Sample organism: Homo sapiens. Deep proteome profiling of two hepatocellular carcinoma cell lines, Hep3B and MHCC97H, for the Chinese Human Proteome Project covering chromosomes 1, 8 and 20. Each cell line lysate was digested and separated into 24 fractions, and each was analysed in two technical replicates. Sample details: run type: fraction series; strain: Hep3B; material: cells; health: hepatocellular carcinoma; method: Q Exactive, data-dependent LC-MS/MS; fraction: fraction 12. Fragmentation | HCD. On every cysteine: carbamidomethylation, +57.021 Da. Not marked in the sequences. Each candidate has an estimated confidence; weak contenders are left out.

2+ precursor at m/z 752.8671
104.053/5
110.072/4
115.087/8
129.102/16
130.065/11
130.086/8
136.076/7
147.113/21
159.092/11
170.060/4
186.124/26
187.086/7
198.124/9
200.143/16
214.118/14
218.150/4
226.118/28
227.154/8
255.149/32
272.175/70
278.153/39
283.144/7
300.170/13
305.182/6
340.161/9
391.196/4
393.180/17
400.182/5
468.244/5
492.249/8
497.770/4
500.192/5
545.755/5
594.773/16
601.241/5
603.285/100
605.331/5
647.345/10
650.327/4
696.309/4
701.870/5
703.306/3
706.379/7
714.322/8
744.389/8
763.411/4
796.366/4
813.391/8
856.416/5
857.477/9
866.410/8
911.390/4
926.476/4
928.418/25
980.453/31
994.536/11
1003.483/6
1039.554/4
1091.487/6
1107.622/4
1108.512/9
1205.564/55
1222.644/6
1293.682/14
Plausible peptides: {"WLPQNCTLVDMK": "99%"}
Modifications: only the fixed ones
Elemental formula: C66H105N17O19S2
Error: -1.2 ppm
Matched intensity: 62%
Protein match: Bifunctional phosphoribosylaminoimidazole carboxylase/phosphoribosylaminoimidazole succinocarboxamide synthetase (PAICS, P22234)
Position in protein: 180-191
Protein's organism: Homo sapiens
Residues the ladder does not order: W1-L2
Peak assignments: 104.053 (imm M); 129.102 (y1-H2O); 130.086 (y1-NH3); 147.113 (y1); 159.092 (imm W); 198.124 (internal PQ-CO); 226.118 (internal PQ); 272.175 (a2); 278.153 (y2); 300.170 (b2); 340.161 (internal PQN); 393.180 (y3); 492.249 (y4); 500.192 (internal PQNC); 545.755 (y9-H2O 2+); 594.773 (y10-NH3 2+); 601.241 (internal PQNCT); 603.285 (y10 2+); 605.331 (y5); 706.379 (y6); 714.322 (internal PQNCTL); 866.410 (y7); 980.453 (y8); 1091.487 (y9-NH3); 1108.512 (y9); 1205.564 (y10)